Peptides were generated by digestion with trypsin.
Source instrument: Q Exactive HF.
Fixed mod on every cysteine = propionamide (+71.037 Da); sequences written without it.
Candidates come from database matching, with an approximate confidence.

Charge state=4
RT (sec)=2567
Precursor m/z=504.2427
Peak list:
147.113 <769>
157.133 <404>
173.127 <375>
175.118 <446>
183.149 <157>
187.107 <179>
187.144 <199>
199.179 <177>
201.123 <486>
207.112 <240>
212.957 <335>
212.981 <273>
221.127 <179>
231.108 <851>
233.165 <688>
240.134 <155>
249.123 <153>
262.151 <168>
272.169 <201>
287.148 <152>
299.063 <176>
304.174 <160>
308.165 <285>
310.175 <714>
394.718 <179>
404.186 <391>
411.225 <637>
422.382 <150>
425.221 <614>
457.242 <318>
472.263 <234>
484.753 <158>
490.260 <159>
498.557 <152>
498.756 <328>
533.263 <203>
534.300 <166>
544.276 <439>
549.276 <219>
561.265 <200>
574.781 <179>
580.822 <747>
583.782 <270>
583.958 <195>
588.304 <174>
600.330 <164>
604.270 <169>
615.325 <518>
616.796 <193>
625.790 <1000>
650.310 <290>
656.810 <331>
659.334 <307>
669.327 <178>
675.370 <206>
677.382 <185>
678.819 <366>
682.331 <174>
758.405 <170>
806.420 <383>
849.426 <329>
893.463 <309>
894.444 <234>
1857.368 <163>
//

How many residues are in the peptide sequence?
17 amino acid residues.

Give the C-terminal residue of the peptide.
K (lysine).

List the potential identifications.
* FRPAE[+14.0157]PHFTSDGNSFYK [90%]

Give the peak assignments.
y1 147.113
y2 310.175
b7^2 425.221
b5 615.325
y4 544.276
y14^4 404.186
b12^2 678.819
b7 849.426
b8^2 498.756
y3 457.242
b11^2 650.310
b5^2 308.165
b4 472.263
b9^2 549.276
b2 304.174
b2-17 287.148